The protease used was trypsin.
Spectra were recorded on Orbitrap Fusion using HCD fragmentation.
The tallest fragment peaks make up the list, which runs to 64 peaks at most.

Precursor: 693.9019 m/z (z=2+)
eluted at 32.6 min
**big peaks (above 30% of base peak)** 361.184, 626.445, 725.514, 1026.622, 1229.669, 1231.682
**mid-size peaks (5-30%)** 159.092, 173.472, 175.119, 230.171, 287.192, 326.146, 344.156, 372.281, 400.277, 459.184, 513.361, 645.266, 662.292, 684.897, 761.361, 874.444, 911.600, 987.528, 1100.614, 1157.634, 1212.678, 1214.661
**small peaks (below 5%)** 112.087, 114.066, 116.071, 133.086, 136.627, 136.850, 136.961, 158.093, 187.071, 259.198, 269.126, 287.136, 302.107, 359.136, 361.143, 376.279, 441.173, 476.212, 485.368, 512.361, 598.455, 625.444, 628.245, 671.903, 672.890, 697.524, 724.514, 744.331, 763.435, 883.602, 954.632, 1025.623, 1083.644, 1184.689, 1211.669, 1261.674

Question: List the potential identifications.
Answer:
- (+229.16)-GLLLVWDGER 99%

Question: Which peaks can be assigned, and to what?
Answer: 361.18 = y3 | 1026.62 = b7 | 725.51 = b5 | 626.45 = b4 | 513.36 = b3 | 175.12 = y1 | 400.28 = b2 | 987.53 = y8 | 230.17 = cleaved tag | 874.44 = y7 | 761.36 = y6 | 1212.68 = b9 | 287.19 = b1 | 662.29 = y5 | 372.28 = a2 | 911.60 = b6 | 159.09 = immonium W | 684.90 = p-H2O 2+ | 645.27 = y5-NH3 | 459.18 = y4-NH3 | 344.16 = y3-NH3 | 1100.61 = y9 | 158.09 = y1-NH3 | 697.52 = a5 | 1083.64 = b8 | 485.37 = a3 | 598.46 = a4 | 1184.69 = a9 | 476.21 = y4 | 883.60 = a6 | 187.07 = int(GE) | 112.09 = immonium R-NH3 | 259.20 = a1 | 287.14 = y2-NH3 | 359.14 = int(WDG) | 744.33 = y6-NH3

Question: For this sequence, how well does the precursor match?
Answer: Referenced to the computed m/z of 693.9008, the error is +1.6 ppm.

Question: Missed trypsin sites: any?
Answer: The peptide contains none.